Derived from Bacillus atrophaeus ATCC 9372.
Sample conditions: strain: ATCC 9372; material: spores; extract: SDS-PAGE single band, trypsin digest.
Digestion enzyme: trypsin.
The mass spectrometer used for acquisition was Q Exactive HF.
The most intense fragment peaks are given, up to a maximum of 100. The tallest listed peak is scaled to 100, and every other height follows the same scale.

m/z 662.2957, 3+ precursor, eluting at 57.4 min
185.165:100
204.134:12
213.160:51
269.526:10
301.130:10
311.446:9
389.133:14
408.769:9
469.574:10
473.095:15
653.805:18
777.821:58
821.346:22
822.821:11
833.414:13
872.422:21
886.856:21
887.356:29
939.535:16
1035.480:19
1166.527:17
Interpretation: IVMSPMC(cam)MYSSHNKDGK [strong]
Formula: C82H133N23O26S4 | Precursor mass error: -1.1 ppm | Intensity explained: 75% | Backbone bonds with an ion: 7 of 16 | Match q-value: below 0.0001 | Protein: NADPH dehydrogenase (namA, A0ABM5LYM7)
Fragment assignments: 204.134 [y2]; 872.422 [y8]; 1035.480 [y9]; 1166.527 [y10]; 777.821 [y13++]; 821.346 [y14++]; 886.856 [y15++]; 213.160 [b2]; 185.165 [a2]; 389.133 [int. PMC(cam)]; 887.356 [y15++ M+1]